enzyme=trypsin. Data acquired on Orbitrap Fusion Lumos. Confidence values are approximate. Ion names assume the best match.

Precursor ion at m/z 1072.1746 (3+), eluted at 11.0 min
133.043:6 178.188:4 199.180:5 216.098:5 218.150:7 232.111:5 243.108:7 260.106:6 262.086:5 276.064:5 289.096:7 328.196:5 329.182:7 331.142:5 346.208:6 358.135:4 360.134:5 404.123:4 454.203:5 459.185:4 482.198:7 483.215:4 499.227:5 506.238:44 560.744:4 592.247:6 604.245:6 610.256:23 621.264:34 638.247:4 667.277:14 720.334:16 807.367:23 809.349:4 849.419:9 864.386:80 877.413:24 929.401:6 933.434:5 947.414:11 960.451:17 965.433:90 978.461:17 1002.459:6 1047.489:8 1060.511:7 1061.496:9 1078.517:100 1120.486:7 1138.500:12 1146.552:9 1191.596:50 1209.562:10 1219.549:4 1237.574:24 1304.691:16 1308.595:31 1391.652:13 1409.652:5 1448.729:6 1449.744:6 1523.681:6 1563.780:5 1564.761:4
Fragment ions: 218.150 -> y2+ +AK, 346.208 -> y3+ +Q, 506.238 -> y4+ +C(cam), 621.264 -> y5+ +D, 720.334 -> y6+ +V, 807.367 -> y7+ +S, 864.386 -> y8+ +G, 965.433 -> y9+ +T, 483.215 -> y9++, 1078.517 -> y10+ +L, 1191.596 -> y11+ +I, 1304.691 -> y12+ +L, 1448.729 -> y14+ +GS, 1563.780 -> y15+ +D, 482.198 -> b5+, 610.256 -> b6+ +Q, 667.277 -> b7+ +G, 877.413 -> b9+ +PL, 978.461 -> b10+ +T, 1138.500 -> b11+ +C(cam), 1308.595 -> b13+ +VA, 1409.652 -> b14+ +T, 1523.681 -> b15+ +N, 328.196 -> y3-H2O+, 329.182 -> y3-NH3+, 604.245 -> y5-NH3+, 947.414 -> y9-H2O+, 1060.511 -> y10-H2O+, 1061.496 -> y10-NH3+, 592.247 -> b6-H2O+, 960.451 -> b10-H2O+, 1120.486 -> b11-H2O+, 560.744 -> b11-H2O++, 1219.549 -> b12-H2O+, 454.203 -> a5+, 849.419 -> a9+, 216.098 -> internal TN, 232.111 -> internal C(cam)V-CO, 243.108 -> internal NQ, 260.106 -> internal C(cam)V, 262.086 -> internal TC(cam), 276.064 -> internal DC(cam), 289.096 -> internal C(cam)Q, 331.142 -> internal C(cam)VA, 358.135 -> internal NQD, 360.134 -> internal C(cam)QA, 404.123 -> internal DC(cam)Q, 459.185 -> internal TNQD, 133.043 -> imm. C(cam), 1449.744 -> y14+ 13C
Potential peptides:
- GTEGHQGPLTC(cam)VATNQDGSLILTGSVDC(cam)QAK, 99%
Mods: carbamidomethylation on C11 and carbamidomethylation on C28 | Monoisotopic mass: 3213.5030 Da | Matched intensity: 88% | Bond coverage: 22 of 30 | Precursor neutral mass: 3213.502 Da | Order taken from the database: G1-H5, P8-L9, V12-A13, G18-S19, A30-K31